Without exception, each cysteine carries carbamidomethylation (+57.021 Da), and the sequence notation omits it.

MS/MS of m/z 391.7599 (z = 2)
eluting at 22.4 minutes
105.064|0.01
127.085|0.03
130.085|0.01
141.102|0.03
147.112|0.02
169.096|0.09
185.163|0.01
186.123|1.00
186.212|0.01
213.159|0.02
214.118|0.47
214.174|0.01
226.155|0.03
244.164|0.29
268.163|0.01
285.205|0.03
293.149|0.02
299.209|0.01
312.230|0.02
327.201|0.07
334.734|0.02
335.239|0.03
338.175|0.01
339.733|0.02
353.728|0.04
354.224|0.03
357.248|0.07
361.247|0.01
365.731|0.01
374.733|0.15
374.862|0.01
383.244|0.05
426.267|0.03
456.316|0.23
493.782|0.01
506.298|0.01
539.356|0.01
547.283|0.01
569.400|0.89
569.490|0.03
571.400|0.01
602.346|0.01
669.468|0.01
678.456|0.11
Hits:
  NVIVIPK (prob. 0.99)
PTMs: none; Calculated mass: 781.5062 Da; Share of listed intensity explained: 81%; Protein match: Aldo-keto reductase family 1 member B10 (AKR1B10, O60218); Protein positions: 257-263
Assignments: 130.085 [y1-17]; 147.112 [y1]; 185.163 [VI-28 internal]; 186.123 [a2]; 213.159 [VI internal]; 214.118 [b2]; 226.155 [y2-18]; 244.164 [y2]; 285.205 [y5^2]; 299.209 [a3]; 327.201 [b3]; 334.734 [y6^2]; 357.248 [y3]; 383.244 [precursor-17^2]; 426.267 [b4]; 456.316 [y4]; 539.356 [b5]; 569.400 [y5]

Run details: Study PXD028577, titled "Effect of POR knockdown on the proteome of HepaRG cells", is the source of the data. The sample derives from Homo sapiens. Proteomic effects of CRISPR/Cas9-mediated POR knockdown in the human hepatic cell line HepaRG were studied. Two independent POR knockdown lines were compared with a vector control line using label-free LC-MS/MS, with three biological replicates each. Conditions of this sample: strain: HepaRG; material: differentiated HepaRG cells. The digesting enzyme was trypsin. Measured on 6550 iFunnel Q-TOF LC/MS.